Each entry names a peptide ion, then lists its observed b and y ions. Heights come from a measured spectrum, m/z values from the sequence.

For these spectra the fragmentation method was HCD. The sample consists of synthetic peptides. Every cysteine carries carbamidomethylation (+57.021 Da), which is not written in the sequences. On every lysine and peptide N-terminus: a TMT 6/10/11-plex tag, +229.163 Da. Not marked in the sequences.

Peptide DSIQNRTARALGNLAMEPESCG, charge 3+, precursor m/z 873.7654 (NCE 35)
236.070 -> 96 "y2"; 323.102 -> 51 "y3"; 345.197 -> 100 "b1"; 432.229 -> 21 "b2"; 472.262 -> 9 "b6++";
545.313 -> 19 "b3"; 549.197 -> 70 "y5"; 636.354 -> 13 "b9++"; 673.372 -> 17 "b4"; 728.415 -> 6 "b11++";
756.926 -> 9 "b12++"; 813.947 -> 23 "b13++"; 870.489 -> 26 "b14++"; 906.008 -> 40 "b15++"; 971.528 -> 26 "b16++";
1036.049 -> 49 "b17++"; 1138.050 -> 17 "y21++"; 1149.097 -> 15 "b19++"

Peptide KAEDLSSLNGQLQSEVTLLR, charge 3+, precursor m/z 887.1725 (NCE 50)
175.119 -> 31 "y1"; 288.203 -> 6 "y2"; 294.218 -> 5 "b1++"; 329.736 -> 3 "b2++"; 394.258 -> 13 "b3++";
401.287 -> 4 "y3"; 451.771 -> 100 "b4++"; 502.335 -> 7 "y4"; 508.313 -> 9 "b5++"; 551.829 -> 12 "b6++";
587.428 -> 12 "b1"; 595.345 -> 7 "b7++"; 601.403 -> 9 "y5"; 651.887 -> 1 "b8++"; 658.465 -> 3 "b2";
708.909 -> 1 "b9++"; 730.446 -> 3 "y6"; 737.419 -> 1 "b10++"; 787.508 -> 4 "b3"; 817.478 -> 6 "y7";
902.535 -> 23 "b4"; 945.536 -> 4 "y8"; 1015.619 -> 3 "b5"; 1058.620 -> 3 "y9"; 1102.651 -> 3 "b6";
1189.683 -> 1 "b7"; 1243.700 -> 2 "y11"

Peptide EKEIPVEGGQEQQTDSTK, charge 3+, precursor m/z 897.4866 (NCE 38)
358.739 -> 4 "b2++"; 359.213 -> 7 "b1"; 376.276 -> 39 "y1"; 423.260 -> 94 "b3++"; 477.323 -> 28 "y2";
479.802 -> 100 "b4++"; 528.329 -> 35 "b5++"; 564.355 -> 98 "y3"; 577.863 -> 51 "b6++"; 642.384 -> 57 "b7++";
670.895 -> 22 "b8++"; 679.382 -> 50 "y4"; 699.406 -> 27 "b9++"; 716.471 -> 9 "b2"; 763.435 -> 49 "b10++";
780.430 -> 81 "y5"; 827.956 -> 47 "b11++"; 845.513 -> 60 "b3"; 866.931 -> 4 "y14++"; 891.986 -> 16 "b12++";
908.489 -> 36 "y6"; 956.015 -> 9 "b13++"; 958.597 -> 69 "b4"; 1036.547 -> 16 "y7"; 1055.650 -> 4 "b5";
1064.052 -> 4 "b15++"; 1154.719 -> 15 "b6"; 1165.590 -> 11 "y8"; 1166.623 -> 3 "y17++"; 1283.761 -> 11 "b7";
1293.648 -> 2 "y9"; 1340.783 -> 4 "b8"; 1397.804 -> 5 "b9"; 1407.691 -> 7 "y11"; 1525.863 -> 3 "b10";
1654.905 -> 2 "b11"; 1732.855 -> 3 "y14"

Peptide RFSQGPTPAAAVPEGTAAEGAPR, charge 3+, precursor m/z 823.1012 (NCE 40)
175.119 -> 15 "y1"; 193.639 -> 1 "b1++"; 272.172 -> 24 "y2"; 310.690 -> 1 "b3++"; 343.209 -> 6 "y3";
374.719 -> 3 "b4++"; 386.271 -> 8 "b1"; 400.230 -> 54 "y4"; 403.230 -> 17 "b5++"; 451.756 -> 14 "b6++";
502.280 -> 45 "b7++"; 528.259 -> 3 "y11++"; 550.806 -> 21 "b8++"; 586.325 -> 86 "b9++"; 600.310 -> 15 "y6";
620.372 -> 7 "b3"; 621.843 -> 57 "b10++"; 657.362 -> 17 "b11++"; 671.347 -> 15 "y7"; 706.896 -> 2 "b12++";
748.430 -> 7 "b4"; 772.395 -> 8 "y8"; 805.452 -> 18 "b5"; 829.416 -> 48 "y9"; 902.505 -> 3 "b6";
958.459 -> 22 "y10"; 1003.552 -> 23 "b7"; 1055.512 -> 100 "y11"; 1100.605 -> 3 "b8"; 1154.580 -> 11 "y12";
1171.642 -> 7 "b9"; 1225.617 -> 10 "y13"; 1242.679 -> 10 "b10"; 1296.654 -> 5 "y14"; 1313.716 -> 8 "b11";
1412.785 -> 2 "b12"; 1464.744 -> 2 "y16"

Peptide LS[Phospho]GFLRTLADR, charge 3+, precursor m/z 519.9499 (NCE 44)
175.119 -> 100 "y1"; 290.146 -> 3 "y2"; 343.254 -> 8 "b1"; 361.183 -> 16 "y3"; 366.212 -> 2 "y6++";
422.754 -> 3 "y7++"; 474.267 -> 19 "y4"; 496.288 -> 3 "y8++"; 524.799 -> 3 "y9++"; 575.315 -> 35 "y5"

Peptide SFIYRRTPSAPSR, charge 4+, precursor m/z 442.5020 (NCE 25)
175.119 -> 34 "y1"; 180.106 -> 37 "y3++"; 215.624 -> 6 "y4++"; 262.151 -> 11 "y2"; 307.666 -> 6 "y6++";
351.545 -> 14 "b6+++"; 359.204 -> 100 "y3"; 385.228 -> 23 "b7+++"; 397.551 -> 6 "y10+++"; 430.241 -> 34 "y4";
435.246 -> 86 "y11+++"; 446.589 -> 20 "b9+++"; 464.271 -> 63 "b2"; 470.268 -> 34 "b10+++"; 484.269 -> 9 "y12+++";
517.273 -> 17 "y5"; 531.630 -> 71 "b12+++"; 577.355 -> 14 "b3"; 614.326 -> 17 "y6"; 652.365 -> 20 "y11++"

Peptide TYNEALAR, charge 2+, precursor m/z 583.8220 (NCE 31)
175.119 -> 86 "y1"; 331.218 -> 29 "b1"; 430.277 -> 71 "y4"; 608.324 -> 14 "b3"; 737.367 -> 86 "b4";
808.404 -> 100 "b5"; 836.426 -> 43 "y7"; 921.488 -> 71 "b6"; 992.525 -> 57 "b7"

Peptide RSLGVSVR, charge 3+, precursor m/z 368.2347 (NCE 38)
175.119 -> 95 "y1"; 181.113 -> 2 "y3++"; 193.639 -> 36 "b1++"; 230.648 -> 4 "y4++"; 237.155 -> 11 "b2++";
274.187 -> 13 "y2"; 293.697 -> 2 "b3++"; 322.208 -> 21 "b4++"; 361.219 -> 100 "y3"; 371.742 -> 25 "b5++";
415.258 -> 52 "b6++"; 460.288 -> 23 "y4"; 464.793 -> 6 "b7++"; 517.309 -> 72 "y5"; 586.387 -> 1 "b3";
630.393 -> 12 "y6"; 643.409 -> 7 "b4"; 717.425 -> 16 "y7"; 742.477 -> 4 "b5"; 829.509 -> 6 "b6"

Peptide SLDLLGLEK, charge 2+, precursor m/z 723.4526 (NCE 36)
317.202 -> 19 "b1"; 376.276 -> 43 "y1"; 430.286 -> 12 "b2"; 505.318 -> 19 "y2"; 545.313 -> 100 "b3";
618.402 -> 10 "y3"; 658.397 -> 37 "b4"; 675.424 -> 53 "y4"; 771.481 -> 34 "b5"; 788.508 -> 29 "y5";
828.503 -> 18 "b6"; 901.592 -> 50 "y6"; 941.587 -> 15 "b7"; 1016.619 -> 18 "y7"; 1070.630 -> 15 "b8";
1129.703 -> 11 "y8"

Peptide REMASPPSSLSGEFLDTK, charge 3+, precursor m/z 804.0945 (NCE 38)
376.276 -> 68 "y1"; 386.271 -> 4 "b1"; 402.715 -> 13 "b5++"; 451.242 -> 13 "b6++"; 477.323 -> 100 "y2";
499.768 -> 13 "b7++"; 515.314 -> 4 "b2"; 543.284 -> 21 "b8++"; 586.800 -> 47 "b9++"; 592.350 -> 68 "y3";
643.342 -> 15 "b10++"; 646.354 -> 4 "b3"; 686.858 -> 11 "b11++"; 705.434 -> 45 "y4"; 706.877 -> 6 "y11++";
715.369 -> 17 "b12++"; 717.392 -> 6 "b4"; 779.890 -> 32 "b13++"; 852.503 -> 26 "y5"; 981.545 -> 6 "y6";
1038.567 -> 17 "y7"; 1125.599 -> 19 "y8"; 1172.593 -> 6 "b9"

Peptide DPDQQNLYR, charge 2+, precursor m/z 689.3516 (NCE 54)
175.119 -> 47 "y1"; 338.182 -> 11 "y2"; 345.197 -> 100 "b1"; 442.250 -> 14 "b2"; 451.266 -> 3 "y3";
557.277 -> 53 "b3"; 565.309 -> 1 "y4"; 685.335 -> 9 "b4"; 813.394 -> 1 "b5"; 821.426 -> 2 "y6";
1033.506 -> 1 "y8"